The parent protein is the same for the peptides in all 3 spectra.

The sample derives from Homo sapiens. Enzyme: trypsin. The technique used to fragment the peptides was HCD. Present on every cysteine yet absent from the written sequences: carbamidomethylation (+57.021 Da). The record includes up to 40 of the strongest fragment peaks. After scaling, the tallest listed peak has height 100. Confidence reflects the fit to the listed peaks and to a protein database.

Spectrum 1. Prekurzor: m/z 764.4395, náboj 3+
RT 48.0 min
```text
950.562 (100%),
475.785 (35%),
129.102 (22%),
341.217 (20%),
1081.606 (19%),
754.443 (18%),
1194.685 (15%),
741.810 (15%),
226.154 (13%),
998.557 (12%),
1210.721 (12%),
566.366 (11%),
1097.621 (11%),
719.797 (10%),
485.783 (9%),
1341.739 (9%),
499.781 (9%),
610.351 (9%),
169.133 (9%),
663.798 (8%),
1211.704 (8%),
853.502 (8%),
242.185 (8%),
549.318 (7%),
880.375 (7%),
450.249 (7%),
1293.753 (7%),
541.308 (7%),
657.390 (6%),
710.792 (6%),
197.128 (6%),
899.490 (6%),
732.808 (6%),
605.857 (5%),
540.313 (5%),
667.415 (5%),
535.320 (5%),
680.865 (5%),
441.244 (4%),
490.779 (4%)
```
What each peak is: {"y3 +PPK": 341.22, "y5 +PK": 566.37, "y6 +T": 667.42, "y7 +S": 754.44, "y8 +V": 853.50, "y9 +P": 950.56, "y9++": 475.79, "y10 +M": 1081.61, "y10++": 541.31, "y11 +L": 1194.69, "y12 +V": 1293.75, "b2 +LK": 242.19, "b6": 657.39, "b8 +QN": 899.49, "b8++": 450.25, "b9 +V": 998.56, "b9++": 499.78, "b10 +V": 1097.62, "b10++": 549.32, "b11 +L": 1210.72, "b11++": 605.86, "b12 +M": 1341.74, "y1-H2O": 129.10, "y2-H2O": 226.15, "b5-H2O": 540.31, "b8-H2O++": 441.24, "b9-H2O++": 490.78, "internal-PV-CO": 169.13, "internal-PV": 197.13, "internal-PVSTPK": 610.35}
Proposed peptide: LKSQTVQNVVLMPVSTPKPPK
Chance of being right: 0.99
Other possibilities: -

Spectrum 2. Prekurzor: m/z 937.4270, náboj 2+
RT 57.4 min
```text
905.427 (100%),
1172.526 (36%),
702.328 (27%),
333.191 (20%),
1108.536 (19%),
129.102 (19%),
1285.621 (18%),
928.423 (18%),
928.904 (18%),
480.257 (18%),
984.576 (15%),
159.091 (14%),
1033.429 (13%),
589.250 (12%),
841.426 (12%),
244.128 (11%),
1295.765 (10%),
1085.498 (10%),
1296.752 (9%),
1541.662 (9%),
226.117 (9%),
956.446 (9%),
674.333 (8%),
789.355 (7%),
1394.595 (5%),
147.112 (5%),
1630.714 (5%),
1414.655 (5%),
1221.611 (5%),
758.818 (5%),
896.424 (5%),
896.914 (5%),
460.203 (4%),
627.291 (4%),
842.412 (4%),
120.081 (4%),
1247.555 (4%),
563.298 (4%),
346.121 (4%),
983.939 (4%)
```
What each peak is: {"y1 +K": 147.11, "y2 +W": 333.19, "y3 +F": 480.26, "y4 +M(ox)": 627.29, "y6 +TL": 841.43, "y7 +D": 956.45, "y8 +E": 1085.50, "y9 +S": 1172.53, "y10 +I": 1285.62, "y11 +E": 1414.66, "y13 +SE": 1630.71, "b2 +KD": 244.13, "b4 +SE": 460.20, "b5 +E": 589.25, "b6 +I": 702.33, "b7 +S": 789.36, "b9 +ED": 1033.43, "b11 +TL": 1247.56, "b12 +M(ox)": 1394.60, "b13 +F": 1541.66, "y1-H2O": 129.10, "y4-CH4SO": 563.30, "y10-CH4SO": 1221.61, "b2-H2O": 226.12, "a6": 674.33, "precursor-CH4SO++": 905.43, "precursor-H2O++": 928.42, "precursor-NH3++": 928.90, "internal-SEE": 346.12, "imm(F)": 120.08, "imm(W)": 159.09}
Proposed peptide: KDSEEISEDTLM(ox)FWK
Chance of being right: 0.99
Other possibilities: -

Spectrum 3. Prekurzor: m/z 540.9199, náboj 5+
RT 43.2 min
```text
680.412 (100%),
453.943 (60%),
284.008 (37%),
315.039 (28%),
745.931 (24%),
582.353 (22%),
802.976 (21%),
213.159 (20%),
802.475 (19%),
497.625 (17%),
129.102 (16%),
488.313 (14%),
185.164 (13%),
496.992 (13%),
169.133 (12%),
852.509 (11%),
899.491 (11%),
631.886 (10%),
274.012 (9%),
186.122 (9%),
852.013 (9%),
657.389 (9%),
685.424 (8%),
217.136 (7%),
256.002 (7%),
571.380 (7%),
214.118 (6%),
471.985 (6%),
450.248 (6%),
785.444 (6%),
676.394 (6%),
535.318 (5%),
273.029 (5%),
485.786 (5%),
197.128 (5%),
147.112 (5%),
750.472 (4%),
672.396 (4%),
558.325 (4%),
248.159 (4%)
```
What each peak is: {"y6": 750.47, "y8++ +PK": 488.31, "y10++ +ST": 582.35, "y11++ +V": 631.89, "y12++ +P": 680.41, "y12+++": 453.94, "y13++ +M": 745.93, "y13+++": 497.63, "y14++ +L": 802.48, "y14+++": 535.32, "y15++ +V": 852.01, "b5": 558.33, "b6 +V": 657.39, "b7 +Q": 785.44, "b8 +N": 899.49, "b8++": 450.25, "internal-PV-CO": 169.13, "internal-VL-CO": 185.16, "internal-NV-CO": 186.12, "internal-PV": 197.13, "internal-VL": 213.16, "internal-NV": 214.12, "y14++ isotope": 802.98, "y15++ isotope": 852.51}
Proposed peptide: LKSQTVQNVVLMPVSTPKPPKRPR
Chance of being right: 0.99
Other possibilities: -

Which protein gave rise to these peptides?
Glucocorticoid modulatory element-binding protein 1 (GMEB1, Q9Y692).

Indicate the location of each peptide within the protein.
KDSEEISEDTLMFWK (247-261), LKSQTVQNVVLMPVSTPKPPK (358-378), LKSQTVQNVVLMPVSTPKPPKRPR (358-381).

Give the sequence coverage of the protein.
Together they cover 39 out of 573 residues (7%).